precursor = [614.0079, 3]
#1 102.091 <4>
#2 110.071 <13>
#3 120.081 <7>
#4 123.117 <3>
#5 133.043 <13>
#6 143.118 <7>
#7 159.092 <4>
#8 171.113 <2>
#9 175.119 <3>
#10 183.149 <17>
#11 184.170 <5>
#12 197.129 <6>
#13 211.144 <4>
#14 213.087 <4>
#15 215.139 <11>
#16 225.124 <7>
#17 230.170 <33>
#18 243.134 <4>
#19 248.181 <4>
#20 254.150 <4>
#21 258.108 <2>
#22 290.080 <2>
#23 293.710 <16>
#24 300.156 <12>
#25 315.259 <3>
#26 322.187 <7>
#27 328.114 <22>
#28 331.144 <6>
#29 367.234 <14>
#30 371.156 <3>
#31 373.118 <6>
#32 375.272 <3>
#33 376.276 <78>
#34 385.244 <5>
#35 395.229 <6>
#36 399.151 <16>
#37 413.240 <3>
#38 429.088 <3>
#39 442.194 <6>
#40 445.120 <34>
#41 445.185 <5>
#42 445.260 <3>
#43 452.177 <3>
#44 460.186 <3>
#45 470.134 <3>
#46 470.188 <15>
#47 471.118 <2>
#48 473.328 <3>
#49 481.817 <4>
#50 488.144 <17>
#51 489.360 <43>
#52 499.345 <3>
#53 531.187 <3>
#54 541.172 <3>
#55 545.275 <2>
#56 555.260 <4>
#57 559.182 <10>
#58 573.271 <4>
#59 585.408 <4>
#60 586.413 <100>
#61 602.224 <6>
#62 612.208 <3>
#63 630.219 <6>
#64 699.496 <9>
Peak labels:
586.413 → y3
376.276 → y1
489.360 → y2
230.170 → tag ion
328.114 → int. PDD
183.149 → int. IP-CO
488.144 → int. C[+57.0215]PDD
293.710 → y3++
399.151 → int. PDDA
470.188 → int. PDDAA
133.043 → C(cam) immonium
300.156 → b3
215.139 → a2
699.496 → y4
225.124 → b2-H2O
143.118 → int. LG-CO
395.229 → b4-H2O
373.118 → int. C[+57.0215]PD
331.144 → int. GIC[+57.0215]
385.244 → a4
213.087 → int. PD
573.271 → b5
211.144 → int. IP
243.134 → b2
555.260 → b5-H2O
413.240 → b4
258.108 → int. DAA
171.113 → int. LG
545.275 → a5
Ranked matches:
* ELGIC[+57.0215]PDDAAVIPIK[+229.1629] (prob. 99%)
Modified residues: carbamidomethylation on C5 and a TMT 6/10/11-plex tag on K15
Theoretical neutral mass: 1839.0015 Da
Error: +0.2 ppm
Intensity explained: 71%
Cleavages seen: 8 of 14
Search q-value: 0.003
Species: Homo sapiens
Precursor neutral mass: 1839.002 Da
Order taken from the database: E1-L2, P6-V11

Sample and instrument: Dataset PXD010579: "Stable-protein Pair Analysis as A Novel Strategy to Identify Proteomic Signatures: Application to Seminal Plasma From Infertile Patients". The sample is from Homo sapiens. Conditions of this sample: material: seminal plasma. Proteolysis was carried out with trypsin. Instrument: LTQ Orbitrap Velos; fragmentation: HCD.